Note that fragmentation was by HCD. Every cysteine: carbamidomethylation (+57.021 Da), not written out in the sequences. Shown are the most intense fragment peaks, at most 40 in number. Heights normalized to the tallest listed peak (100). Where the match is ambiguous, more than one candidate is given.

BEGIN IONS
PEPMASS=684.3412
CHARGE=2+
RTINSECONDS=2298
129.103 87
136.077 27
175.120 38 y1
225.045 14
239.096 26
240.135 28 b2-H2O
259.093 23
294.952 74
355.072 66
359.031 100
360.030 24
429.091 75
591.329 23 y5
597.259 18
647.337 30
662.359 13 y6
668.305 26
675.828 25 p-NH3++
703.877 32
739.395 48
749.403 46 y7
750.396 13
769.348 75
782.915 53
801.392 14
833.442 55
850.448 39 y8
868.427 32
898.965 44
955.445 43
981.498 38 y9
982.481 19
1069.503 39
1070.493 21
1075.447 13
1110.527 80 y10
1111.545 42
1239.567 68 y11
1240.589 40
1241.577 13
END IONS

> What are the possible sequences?
KEEMTSALATMR
Certainty: 99%

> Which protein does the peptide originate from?
MAP kinase-activated protein kinase 2 (MAPKAPK2, P49137), residues 353 to 364; number of other genes with the same peptide: 1.

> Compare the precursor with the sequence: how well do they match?
A theoretical m/z of 684.3365 puts the error at +6.9 ppm.

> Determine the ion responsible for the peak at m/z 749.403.
The m/z 749.403 peak is y7, meaning the last 7 residues (SALATMR), charge 1+.